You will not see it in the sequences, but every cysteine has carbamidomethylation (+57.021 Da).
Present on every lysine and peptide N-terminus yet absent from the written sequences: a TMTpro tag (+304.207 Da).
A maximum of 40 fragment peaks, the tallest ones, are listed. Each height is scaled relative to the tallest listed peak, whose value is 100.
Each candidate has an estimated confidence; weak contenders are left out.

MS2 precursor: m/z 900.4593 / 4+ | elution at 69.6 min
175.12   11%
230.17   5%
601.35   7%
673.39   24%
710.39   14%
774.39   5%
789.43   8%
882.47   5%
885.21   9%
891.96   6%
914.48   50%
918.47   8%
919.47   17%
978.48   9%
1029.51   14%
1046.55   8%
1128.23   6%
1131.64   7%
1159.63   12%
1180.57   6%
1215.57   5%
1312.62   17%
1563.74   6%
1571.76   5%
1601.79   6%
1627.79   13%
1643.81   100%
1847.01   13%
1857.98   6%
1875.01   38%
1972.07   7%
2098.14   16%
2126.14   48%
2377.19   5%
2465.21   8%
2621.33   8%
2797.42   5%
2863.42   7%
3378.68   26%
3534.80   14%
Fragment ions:
| m/z | ion |
|---|---|
| 175.12 | y1 +R |
| 774.39 | y7 |
| 978.48 | y9 +GF |
| 673.39 | b3 +RPD |
| 1046.55 | b8 |
| 1159.63 | b9 +L |
| 1875.01 | b17 |
| 1972.07 | b18 +P |
| 2126.14 | b20 +PG |
| 2621.33 | b25 |
| 1627.79 | b31++ |
| 1857.98 | b17-NH3 |
| 1131.64 | a9 |
| 1847.01 | a17 |
| 2098.14 | a20 |
Assignment: RPDTGASGLPGRPGPPGPPGPPGEN(deam)GFP(ox)GQMGIR
Reliability: 75%
Alternative assignments: RPDTGASGLPGRPGPPGPPGPPGEN(deam)GFPGQM(ox)GIR [15%]
The fragments leave the site open.
Source protein: Collagen alpha-1(IX) chain (Col9a1, Q05722)
Position in protein: 783-816
Measured neutral mass: 3597.808 Da

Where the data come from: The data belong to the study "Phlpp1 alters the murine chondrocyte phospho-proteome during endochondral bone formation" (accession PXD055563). The analysed material came from Mus musculus. Sample details: material: chondrocytes; extract: total protein (unenriched); fraction: 09. Proteolysis was carried out with trypsin. MS instrument: Orbitrap Fusion Lumos.